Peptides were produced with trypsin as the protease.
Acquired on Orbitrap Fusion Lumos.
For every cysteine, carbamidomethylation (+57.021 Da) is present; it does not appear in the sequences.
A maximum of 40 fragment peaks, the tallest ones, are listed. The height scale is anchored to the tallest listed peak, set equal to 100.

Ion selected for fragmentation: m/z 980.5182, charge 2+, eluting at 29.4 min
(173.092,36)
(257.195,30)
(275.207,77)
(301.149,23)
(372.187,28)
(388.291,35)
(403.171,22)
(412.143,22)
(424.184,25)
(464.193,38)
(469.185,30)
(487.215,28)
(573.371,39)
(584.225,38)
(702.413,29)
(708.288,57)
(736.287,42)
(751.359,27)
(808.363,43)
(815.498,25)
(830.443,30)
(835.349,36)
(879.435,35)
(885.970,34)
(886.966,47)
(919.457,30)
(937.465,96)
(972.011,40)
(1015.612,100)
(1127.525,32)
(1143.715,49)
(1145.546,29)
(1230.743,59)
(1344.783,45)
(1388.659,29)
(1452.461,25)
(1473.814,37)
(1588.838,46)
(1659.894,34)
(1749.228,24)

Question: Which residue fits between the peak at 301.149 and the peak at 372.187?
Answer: The distance between the peaks is 71.038, which fits the residue mass of alanine (A), 71.037.

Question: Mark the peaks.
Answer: y9 1015.612 | y2 275.207 | y11 1230.743 | y10 1143.715 | y12 1344.783 | precursor-NH3(2+) 972.011 | y5 573.371 | y13 1473.814 | b2 173.092 | y3 388.291 | y15 1659.894 | y16-NH3(2+) 885.970 | b11-H2O 1127.525 | y15(2+) 830.443 | y2-H2O 257.195 | y6 702.413 | b11 1145.546 | b5 487.215 | b4 372.187 | b14(2+) 751.359 | y7 815.498 | b3 301.149

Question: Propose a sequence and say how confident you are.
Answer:
1. TAQADENSKSIIENALKK (almost certain)